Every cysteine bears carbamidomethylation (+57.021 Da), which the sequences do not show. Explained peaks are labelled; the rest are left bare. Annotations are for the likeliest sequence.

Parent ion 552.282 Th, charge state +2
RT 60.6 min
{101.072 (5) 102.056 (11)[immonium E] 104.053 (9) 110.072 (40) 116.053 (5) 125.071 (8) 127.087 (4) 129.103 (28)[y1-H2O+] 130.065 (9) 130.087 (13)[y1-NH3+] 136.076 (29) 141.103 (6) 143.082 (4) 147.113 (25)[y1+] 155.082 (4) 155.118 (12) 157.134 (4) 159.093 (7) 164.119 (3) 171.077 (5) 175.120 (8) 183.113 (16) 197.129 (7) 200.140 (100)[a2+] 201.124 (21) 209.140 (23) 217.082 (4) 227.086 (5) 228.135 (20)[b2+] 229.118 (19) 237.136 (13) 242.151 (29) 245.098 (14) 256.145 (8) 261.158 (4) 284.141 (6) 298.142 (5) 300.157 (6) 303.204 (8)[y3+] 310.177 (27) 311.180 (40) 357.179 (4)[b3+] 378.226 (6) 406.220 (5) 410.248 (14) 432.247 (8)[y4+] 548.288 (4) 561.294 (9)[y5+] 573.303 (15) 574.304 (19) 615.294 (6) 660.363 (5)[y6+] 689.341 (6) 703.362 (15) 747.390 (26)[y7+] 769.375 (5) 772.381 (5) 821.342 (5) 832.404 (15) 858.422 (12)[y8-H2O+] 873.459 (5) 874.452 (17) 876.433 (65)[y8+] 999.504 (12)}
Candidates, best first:
#1 NIESVEEGVK	0.99
PTMs: none; Chemical formula: C46H78N12O19; Monoisotopic mass: 1102.5506 Da; Bonds covered: 7 of 9; Observed mass: 1102.549 Da

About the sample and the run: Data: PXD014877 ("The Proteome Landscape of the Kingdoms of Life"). Sample conditions: organism: Gallus gallus; fraction: high-pH fraction 7. Protease: trypsin. Which instrument and fragmentation? Q Exactive and HCD.